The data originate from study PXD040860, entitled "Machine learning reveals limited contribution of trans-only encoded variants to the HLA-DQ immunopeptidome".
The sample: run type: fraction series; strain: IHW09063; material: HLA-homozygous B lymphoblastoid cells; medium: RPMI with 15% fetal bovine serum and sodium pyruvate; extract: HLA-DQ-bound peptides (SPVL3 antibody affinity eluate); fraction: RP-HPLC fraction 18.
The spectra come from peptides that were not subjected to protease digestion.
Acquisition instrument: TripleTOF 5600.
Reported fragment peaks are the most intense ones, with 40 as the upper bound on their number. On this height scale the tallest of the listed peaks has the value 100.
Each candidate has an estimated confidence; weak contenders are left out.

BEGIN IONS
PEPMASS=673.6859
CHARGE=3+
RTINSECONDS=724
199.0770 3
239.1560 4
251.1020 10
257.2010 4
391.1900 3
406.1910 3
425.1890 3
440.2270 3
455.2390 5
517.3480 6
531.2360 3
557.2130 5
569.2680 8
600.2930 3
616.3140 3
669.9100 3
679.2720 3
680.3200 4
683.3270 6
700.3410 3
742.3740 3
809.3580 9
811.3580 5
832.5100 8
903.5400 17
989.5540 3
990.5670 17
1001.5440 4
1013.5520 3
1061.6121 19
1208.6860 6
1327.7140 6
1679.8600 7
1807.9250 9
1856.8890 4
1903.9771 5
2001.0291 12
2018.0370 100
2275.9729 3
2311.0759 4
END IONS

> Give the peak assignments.
517.3480	y4
832.5100	y7
903.5400	y8
990.5670	y9
1061.6121	y10
1208.6860	y11
1679.8600	y15
1807.9250	y16
455.2390	b4
569.2680	b5
683.3270	b6
811.3580	b7
406.1910	b7^2

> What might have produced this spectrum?
NPKDNNQFASASLDRTIK (0.99)

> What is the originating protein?
Coatomer subunit beta' (COPB2, P35606), residues 151 to 168.